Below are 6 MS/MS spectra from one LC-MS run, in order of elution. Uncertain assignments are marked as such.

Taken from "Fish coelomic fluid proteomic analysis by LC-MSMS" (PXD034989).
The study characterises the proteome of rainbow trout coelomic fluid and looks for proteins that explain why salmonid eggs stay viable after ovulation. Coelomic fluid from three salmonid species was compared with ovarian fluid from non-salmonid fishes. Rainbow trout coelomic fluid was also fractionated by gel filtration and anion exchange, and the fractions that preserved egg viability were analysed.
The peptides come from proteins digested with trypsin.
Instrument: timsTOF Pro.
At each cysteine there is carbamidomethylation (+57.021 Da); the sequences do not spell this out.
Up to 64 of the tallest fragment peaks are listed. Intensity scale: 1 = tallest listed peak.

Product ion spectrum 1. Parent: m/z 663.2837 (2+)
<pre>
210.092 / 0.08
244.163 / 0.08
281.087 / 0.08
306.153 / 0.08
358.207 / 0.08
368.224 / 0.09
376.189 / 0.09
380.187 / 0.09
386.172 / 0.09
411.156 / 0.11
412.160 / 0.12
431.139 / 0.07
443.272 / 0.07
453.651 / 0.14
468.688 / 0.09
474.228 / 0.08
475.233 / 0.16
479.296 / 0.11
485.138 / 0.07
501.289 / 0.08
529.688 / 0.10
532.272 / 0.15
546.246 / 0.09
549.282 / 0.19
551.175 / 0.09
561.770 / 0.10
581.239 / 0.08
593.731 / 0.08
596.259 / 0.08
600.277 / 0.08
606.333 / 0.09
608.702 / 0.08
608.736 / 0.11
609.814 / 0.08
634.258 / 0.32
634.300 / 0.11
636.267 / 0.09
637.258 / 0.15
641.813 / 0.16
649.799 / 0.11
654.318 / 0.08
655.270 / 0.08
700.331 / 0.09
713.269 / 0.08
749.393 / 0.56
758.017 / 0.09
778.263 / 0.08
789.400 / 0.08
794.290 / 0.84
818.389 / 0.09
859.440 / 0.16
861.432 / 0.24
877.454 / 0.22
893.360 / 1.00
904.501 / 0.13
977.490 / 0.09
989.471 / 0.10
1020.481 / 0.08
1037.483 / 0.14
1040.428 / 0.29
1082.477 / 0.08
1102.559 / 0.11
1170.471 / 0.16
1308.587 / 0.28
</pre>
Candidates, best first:
1. GVEFVCCPSDR	99%
Molecular formula: C54H84N16O19S2
Error: -0.9 ppm
Bond coverage: 5 of 10
Ions assigned:
<pre>
210.092 / 0.08 "?"
244.163 / 0.08 "?"
281.087 / 0.08 "?"
306.153 / 0.08 "?"
358.207 / 0.08 "?"
368.224 / 0.09 "?"
376.189 / 0.09 "?"
380.187 / 0.09 "?"
386.172 / 0.09 "?"
411.156 / 0.11 "?"
412.160 / 0.12 "?"
431.139 / 0.07 "?"
443.272 / 0.07 "?"
453.651 / 0.14 "?"
468.688 / 0.09 "?"
474.228 / 0.08 "y4"
475.233 / 0.16 "?"
479.296 / 0.11 "?"
485.138 / 0.07 "?"
501.289 / 0.08 "?"
529.688 / 0.10 "?"
532.272 / 0.15 "b5"
546.246 / 0.09 "?"
549.282 / 0.19 "?"
551.175 / 0.09 "?"
561.770 / 0.10 "?"
581.239 / 0.08 "?"
593.731 / 0.08 "?"
596.259 / 0.08 "?"
600.277 / 0.08 "?"
606.333 / 0.09 "?"
608.702 / 0.08 "?"
608.736 / 0.11 "?"
609.814 / 0.08 "?"
634.258 / 0.32 "y5"
634.300 / 0.11 "?"
636.267 / 0.09 "?"
637.258 / 0.15 "?"
641.813 / 0.16 "?"
649.799 / 0.11 "?"
654.318 / 0.08 "?"
655.270 / 0.08 "?"
700.331 / 0.09 "?"
713.269 / 0.08 "?"
749.393 / 0.56 "?"
758.017 / 0.09 "?"
778.263 / 0.08 "?"
789.400 / 0.08 "?"
794.290 / 0.84 "y6"
818.389 / 0.09 "?"
859.440 / 0.16 "?"
861.432 / 0.24 "?"
877.454 / 0.22 "?"
893.360 / 1.00 "y7"
904.501 / 0.13 "?"
977.490 / 0.09 "?"
989.471 / 0.10 "?"
1020.481 / 0.08 "?"
1037.483 / 0.14 "?"
1040.428 / 0.29 "y8"
1082.477 / 0.08 "?"
1102.559 / 0.11 "?"
1170.471 / 0.16 "?"
1308.587 / 0.28 "?"
</pre>

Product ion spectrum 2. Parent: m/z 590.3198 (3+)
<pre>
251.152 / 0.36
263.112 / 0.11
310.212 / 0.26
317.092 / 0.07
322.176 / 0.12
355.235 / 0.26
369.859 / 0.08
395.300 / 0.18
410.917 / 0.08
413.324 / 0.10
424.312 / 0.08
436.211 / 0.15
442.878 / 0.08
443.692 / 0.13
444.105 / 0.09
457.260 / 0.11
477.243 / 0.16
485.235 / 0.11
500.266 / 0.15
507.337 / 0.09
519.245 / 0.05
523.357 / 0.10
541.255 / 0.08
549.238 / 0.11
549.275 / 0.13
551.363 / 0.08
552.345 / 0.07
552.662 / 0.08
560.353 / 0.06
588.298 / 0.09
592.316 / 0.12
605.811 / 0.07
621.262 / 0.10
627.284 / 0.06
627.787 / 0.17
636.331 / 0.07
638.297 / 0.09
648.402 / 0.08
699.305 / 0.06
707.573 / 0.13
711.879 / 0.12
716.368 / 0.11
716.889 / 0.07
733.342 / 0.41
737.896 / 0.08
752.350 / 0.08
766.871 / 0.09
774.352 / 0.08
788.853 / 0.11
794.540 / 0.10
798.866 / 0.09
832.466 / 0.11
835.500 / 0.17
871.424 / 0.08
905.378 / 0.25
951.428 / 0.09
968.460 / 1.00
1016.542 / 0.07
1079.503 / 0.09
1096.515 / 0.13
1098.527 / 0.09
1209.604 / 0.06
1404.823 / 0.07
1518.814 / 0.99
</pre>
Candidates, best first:
1. LHPVLIQPHLEAMDR	90%
Molecular formula: C79H129N23O21S
Error: -4.4 ppm
Bond coverage: 6 of 14
Ions assigned:
<pre>
251.152 / 0.36 "b2"
263.112 / 0.11 "?"
310.212 / 0.26 "internal PVL"
317.092 / 0.07 "?"
322.176 / 0.12 "?"
355.235 / 0.26 "internal LIQ"
369.859 / 0.08 "?"
395.300 / 0.18 "?"
410.917 / 0.08 "?"
413.324 / 0.10 "?"
424.312 / 0.08 "?"
436.211 / 0.15 "y7(2+)"
442.878 / 0.08 "?"
443.692 / 0.13 "?"
444.105 / 0.09 "?"
457.260 / 0.11 "?"
477.243 / 0.16 "internal PHLE"
485.235 / 0.11 "?"
500.266 / 0.15 "?"
507.337 / 0.09 "?"
519.245 / 0.05 "?"
523.357 / 0.10 "?"
541.255 / 0.08 "?"
549.238 / 0.11 "?"
549.275 / 0.13 "?"
551.363 / 0.08 "?"
552.345 / 0.07 "?"
552.662 / 0.08 "?"
560.353 / 0.06 "b5"
588.298 / 0.09 "?"
592.316 / 0.12 "?"
605.811 / 0.07 "?"
621.262 / 0.10 "y5"
627.284 / 0.06 "?"
627.787 / 0.17 "?"
636.331 / 0.07 "?"
638.297 / 0.09 "?"
648.402 / 0.08 "?"
699.305 / 0.06 "?"
707.573 / 0.13 "?"
711.879 / 0.12 "?"
716.368 / 0.11 "?"
716.889 / 0.07 "?"
733.342 / 0.41 "?"
737.896 / 0.08 "?"
752.350 / 0.08 "?"
766.871 / 0.09 "?"
774.352 / 0.08 "?"
788.853 / 0.11 "?"
794.540 / 0.10 "?"
798.866 / 0.09 "?"
832.466 / 0.11 "?"
835.500 / 0.17 "?"
871.424 / 0.08 "y7"
905.378 / 0.25 "?"
951.428 / 0.09 "y8-NH3"
968.460 / 1.00 "y8"
1016.542 / 0.07 "?"
1079.503 / 0.09 "y9-NH3"
1096.515 / 0.13 "y9"
1098.527 / 0.09 "?"
1209.604 / 0.06 "y10"
1404.823 / 0.07 "?"
1518.814 / 0.99 "y13"
</pre>

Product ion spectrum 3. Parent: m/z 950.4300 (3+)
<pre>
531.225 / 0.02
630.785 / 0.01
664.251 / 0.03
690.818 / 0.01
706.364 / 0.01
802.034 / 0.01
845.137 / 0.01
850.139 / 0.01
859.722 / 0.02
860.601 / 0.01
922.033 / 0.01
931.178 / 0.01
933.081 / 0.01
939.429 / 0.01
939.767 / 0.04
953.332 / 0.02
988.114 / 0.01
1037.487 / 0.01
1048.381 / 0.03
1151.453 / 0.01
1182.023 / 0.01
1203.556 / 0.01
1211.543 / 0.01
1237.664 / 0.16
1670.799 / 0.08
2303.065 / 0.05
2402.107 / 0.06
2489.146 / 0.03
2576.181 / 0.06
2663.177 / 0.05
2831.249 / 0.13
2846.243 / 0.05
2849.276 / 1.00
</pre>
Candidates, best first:
1. WSSSTDCELITCGDPRDPLVSSPNR	90%
Molecular formula: C117H185N35O44S2
Error: -2.6 ppm
Bond coverage: 8 of 24
Ions assigned:
<pre>
531.225 / 0.02 "b5-H2O"
630.785 / 0.01 "?"
664.251 / 0.03 "b6"
690.818 / 0.01 "?"
706.364 / 0.01 "?"
802.034 / 0.01 "?"
845.137 / 0.01 "?"
850.139 / 0.01 "?"
859.722 / 0.02 "?"
860.601 / 0.01 "?"
922.033 / 0.01 "?"
931.178 / 0.01 "?"
933.081 / 0.01 "?"
939.429 / 0.01 "?"
939.767 / 0.04 "?"
953.332 / 0.02 "b8"
988.114 / 0.01 "?"
1037.487 / 0.01 "?"
1048.381 / 0.03 "?"
1151.453 / 0.01 "?"
1182.023 / 0.01 "?"
1203.556 / 0.01 "?"
1211.543 / 0.01 "?"
1237.664 / 0.16 "y11"
1670.799 / 0.08 "y15"
2303.065 / 0.05 "?"
2402.107 / 0.06 "y21"
2489.146 / 0.03 "y22"
2576.181 / 0.06 "y23"
2663.177 / 0.05 "y24"
2831.249 / 0.13 "?"
2846.243 / 0.05 "?"
2849.276 / 1.00 "precursor"
</pre>

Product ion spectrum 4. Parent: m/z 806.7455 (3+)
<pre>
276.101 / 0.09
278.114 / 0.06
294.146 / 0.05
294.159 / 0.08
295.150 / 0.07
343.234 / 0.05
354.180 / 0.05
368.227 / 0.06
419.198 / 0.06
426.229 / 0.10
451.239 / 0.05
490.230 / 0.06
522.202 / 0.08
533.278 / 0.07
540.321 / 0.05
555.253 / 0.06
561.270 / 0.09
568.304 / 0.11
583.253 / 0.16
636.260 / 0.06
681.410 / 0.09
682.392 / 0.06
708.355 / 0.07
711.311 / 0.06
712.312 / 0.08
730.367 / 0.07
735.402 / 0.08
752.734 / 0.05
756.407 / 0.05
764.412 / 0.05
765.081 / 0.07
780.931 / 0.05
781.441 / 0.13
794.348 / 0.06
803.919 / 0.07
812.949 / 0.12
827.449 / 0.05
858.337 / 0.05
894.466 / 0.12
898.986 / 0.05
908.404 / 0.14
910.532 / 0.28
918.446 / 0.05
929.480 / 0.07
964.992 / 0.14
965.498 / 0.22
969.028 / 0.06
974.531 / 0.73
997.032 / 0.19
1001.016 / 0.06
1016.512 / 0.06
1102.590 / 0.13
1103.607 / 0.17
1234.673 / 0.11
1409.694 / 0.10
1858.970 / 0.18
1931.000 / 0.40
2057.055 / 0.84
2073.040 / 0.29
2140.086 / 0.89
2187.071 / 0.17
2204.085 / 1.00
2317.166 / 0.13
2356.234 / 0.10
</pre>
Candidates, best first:
1. TLM[Oxidation]GAAAYNYIMKPAASGALIM[Oxidation]K	90%
Molecular formula: C107H176N26O31S3
Error: -0.4 ppm
Bond coverage: 9 of 22
Ions assigned:
<pre>
276.101 / 0.09 "internal M[Oxidation]GA"
278.114 / 0.06 "?"
294.146 / 0.05 "y2"
294.159 / 0.08 "?"
295.150 / 0.07 "?"
343.234 / 0.05 "y3-CH4SO"
354.180 / 0.05 "?"
368.227 / 0.06 "internal KPAA"
419.198 / 0.06 "b4"
426.229 / 0.10 "?"
451.239 / 0.05 "?"
490.230 / 0.06 "b5"
522.202 / 0.08 "?"
533.278 / 0.07 "?"
540.321 / 0.05 "?"
555.253 / 0.06 "?"
561.270 / 0.09 "b6"
568.304 / 0.11 "b7-CH4SO"
583.253 / 0.16 "?"
636.260 / 0.06 "?"
681.410 / 0.09 "?"
682.392 / 0.06 "?"
708.355 / 0.07 "?"
711.311 / 0.06 "?"
712.312 / 0.08 "?"
730.367 / 0.07 "?"
735.402 / 0.08 "y7"
752.734 / 0.05 "?"
756.407 / 0.05 "?"
764.412 / 0.05 "?"
765.081 / 0.07 "?"
780.931 / 0.05 "?"
781.441 / 0.13 "?"
794.348 / 0.06 "?"
803.919 / 0.07 "y15-NH3(2+)"
812.949 / 0.12 "?"
827.449 / 0.05 "?"
858.337 / 0.05 "?"
894.466 / 0.12 "?"
898.986 / 0.05 "?"
908.404 / 0.14 "?"
910.532 / 0.28 "y10-CH4SO"
918.446 / 0.05 "?"
929.480 / 0.07 "y17(2+)"
964.992 / 0.14 "y18(2+)"
965.498 / 0.22 "y18(2+)+i"
969.028 / 0.06 "?"
974.531 / 0.73 "y10"
997.032 / 0.19 "?"
1001.016 / 0.06 "?"
1016.512 / 0.06 "?"
1102.590 / 0.13 "?"
1103.607 / 0.17 "?"
1234.673 / 0.11 "?"
1409.694 / 0.10 "?"
1858.970 / 0.18 "?"
1931.000 / 0.40 "?"
2057.055 / 0.84 "y20"
2073.040 / 0.29 "?"
2140.086 / 0.89 "y21-CH4SO"
2187.071 / 0.17 "y21-NH3"
2204.085 / 1.00 "y21"
2317.166 / 0.13 "y22"
2356.234 / 0.10 "?"
</pre>

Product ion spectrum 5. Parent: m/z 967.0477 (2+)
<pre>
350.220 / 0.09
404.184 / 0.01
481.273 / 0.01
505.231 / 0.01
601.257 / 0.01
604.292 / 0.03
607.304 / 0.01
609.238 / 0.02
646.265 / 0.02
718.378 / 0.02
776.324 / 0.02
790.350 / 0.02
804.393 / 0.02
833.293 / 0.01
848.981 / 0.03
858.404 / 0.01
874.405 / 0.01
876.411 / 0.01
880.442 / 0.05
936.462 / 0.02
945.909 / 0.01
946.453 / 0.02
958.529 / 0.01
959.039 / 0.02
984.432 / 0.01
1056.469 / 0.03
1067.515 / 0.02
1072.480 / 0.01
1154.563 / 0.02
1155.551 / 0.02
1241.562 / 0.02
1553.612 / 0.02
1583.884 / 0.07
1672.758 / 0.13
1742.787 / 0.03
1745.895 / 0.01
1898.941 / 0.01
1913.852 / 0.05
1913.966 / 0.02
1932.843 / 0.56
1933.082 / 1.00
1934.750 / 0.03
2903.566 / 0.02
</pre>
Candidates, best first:
1. VHLPQTITILDNQATLR	60%
Ions assigned:
<pre>
350.220 / 0.09 "b3"
404.184 / 0.01 "?"
481.273 / 0.01 "?"
505.231 / 0.01 "?"
601.257 / 0.01 "?"
604.292 / 0.03 "?"
607.304 / 0.01 "?"
609.238 / 0.02 "?"
646.265 / 0.02 "?"
718.378 / 0.02 "?"
776.324 / 0.02 "?"
790.350 / 0.02 "?"
804.393 / 0.02 "?"
833.293 / 0.01 "?"
848.981 / 0.03 "y15(2+)"
858.404 / 0.01 "?"
874.405 / 0.01 "?"
876.411 / 0.01 "?"
880.442 / 0.05 "?"
936.462 / 0.02 "?"
945.909 / 0.01 "?"
946.453 / 0.02 "?"
958.529 / 0.01 "precursor-NH3(2+)"
959.039 / 0.02 "precursor-NH3(2+)+i"
984.432 / 0.01 "?"
1056.469 / 0.03 "?"
1067.515 / 0.02 "?"
1072.480 / 0.01 "?"
1154.563 / 0.02 "?"
1155.551 / 0.02 "?"
1241.562 / 0.02 "?"
1553.612 / 0.02 "?"
1583.884 / 0.07 "y14"
1672.758 / 0.13 "?"
1742.787 / 0.03 "?"
1745.895 / 0.01 "?"
1898.941 / 0.01 "?"
1913.852 / 0.05 "?"
1913.966 / 0.02 "?"
1932.843 / 0.56 "?"
1933.082 / 1.00 "precursor"
1934.750 / 0.03 "?"
2903.566 / 0.02 "?"
</pre>

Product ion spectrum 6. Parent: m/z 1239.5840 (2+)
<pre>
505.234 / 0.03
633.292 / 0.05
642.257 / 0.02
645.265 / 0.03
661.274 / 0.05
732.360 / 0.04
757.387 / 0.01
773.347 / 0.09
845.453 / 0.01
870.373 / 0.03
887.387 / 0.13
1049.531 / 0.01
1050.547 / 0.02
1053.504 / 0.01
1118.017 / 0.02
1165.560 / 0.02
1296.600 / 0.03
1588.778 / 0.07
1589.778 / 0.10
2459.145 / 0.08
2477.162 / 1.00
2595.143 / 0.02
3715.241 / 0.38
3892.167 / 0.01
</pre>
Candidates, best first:
1. EIEGACINPTVMNGFIVQSNER	45%
2. EIEGACINPTVMNGFLVQSNER	45%
I/L variants: identical fragment masses.
Ions assigned (first sequence):
<pre>
505.234 / 0.03 "y4"
633.292 / 0.05 "y5"
642.257 / 0.02 "b6-H2O"
645.265 / 0.03 "?"
661.274 / 0.05 "?"
732.360 / 0.04 "y6"
757.387 / 0.01 "?"
773.347 / 0.09 "b7"
845.453 / 0.01 "?"
870.373 / 0.03 "?"
887.387 / 0.13 "b8"
1049.531 / 0.01 "y9"
1050.547 / 0.02 "?"
1053.504 / 0.01 "?"
1118.017 / 0.02 "?"
1165.560 / 0.02 "?"
1296.600 / 0.03 "?"
1588.778 / 0.07 "?"
1589.778 / 0.10 "?"
2459.145 / 0.08 "?"
2477.162 / 1.00 "?"
2595.143 / 0.02 "?"
3715.241 / 0.38 "?"
3892.167 / 0.01 "?"
</pre>